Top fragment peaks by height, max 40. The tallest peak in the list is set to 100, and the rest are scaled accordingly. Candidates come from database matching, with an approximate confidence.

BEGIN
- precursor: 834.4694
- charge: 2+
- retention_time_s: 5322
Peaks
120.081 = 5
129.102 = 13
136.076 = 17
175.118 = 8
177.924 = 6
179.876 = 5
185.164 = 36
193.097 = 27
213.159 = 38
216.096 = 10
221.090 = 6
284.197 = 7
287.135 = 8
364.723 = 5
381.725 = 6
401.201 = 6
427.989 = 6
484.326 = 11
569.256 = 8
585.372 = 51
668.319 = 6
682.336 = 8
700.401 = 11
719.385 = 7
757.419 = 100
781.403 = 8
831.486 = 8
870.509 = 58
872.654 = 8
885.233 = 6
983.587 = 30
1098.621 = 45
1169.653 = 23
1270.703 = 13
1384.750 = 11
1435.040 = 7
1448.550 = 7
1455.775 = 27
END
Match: IVANTADLIGDTPLVR (high)
PTMs: none; Calculated monoisotopic mass: 1666.9254 Da; Intensity explained: 78%; Bond coverage: 12 of 15; Protein: Probable cysteine synthase (ytkP, O34476); Position in protein: 4-19; Neutral mass: 1666.924 Da; Order not fixed by the main ion series: I1-V2, P13-V15
Explained peaks: 757.419 y7 | 870.509 y8 | 585.372 y5 | 1098.621 y10 | 213.159 b2 | 185.164 a2 | 983.587 y9 | 1455.775 y14 | 1169.653 y11 | 1270.703 y12 | 700.401 y6 | 484.326 y4 | 1384.750 y13 | 216.096 NT internal | 781.403 b8-NH3 | 175.118 y1 | 287.135 ANT internal | 284.197 b3 | 719.385 y14-H2O^2 | 668.319 b7-NH3 | 401.201 TADL internal

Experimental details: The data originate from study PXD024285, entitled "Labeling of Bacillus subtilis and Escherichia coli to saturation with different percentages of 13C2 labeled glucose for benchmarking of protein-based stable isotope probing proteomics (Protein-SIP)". Species in the dataset: Escherichia coli and Bacillus subtilis subsp. subtilis 6051-HGW. Benchmark for protein-based stable isotope probing: Escherichia coli and Bacillus subtilis pure cultures were grown to saturation labeling with glucose in which 0 to 10% was replaced by single-carbon labeled 13C2 glucose (eight levels, triplicate cultures). Proteomes were measured to test algorithms estimating 13C content of peptides. Conditions of this sample: strain: ATCC 6051; material: cells; medium: Bacillus minimal medium with glucose; treatment: glucose-2-13C labeling; dose: 0% 13C2 glucose (natural abundance). The enzyme used for digestion was trypsin. Instrument used: Q Exactive Plus. Fragmentation used: HCD.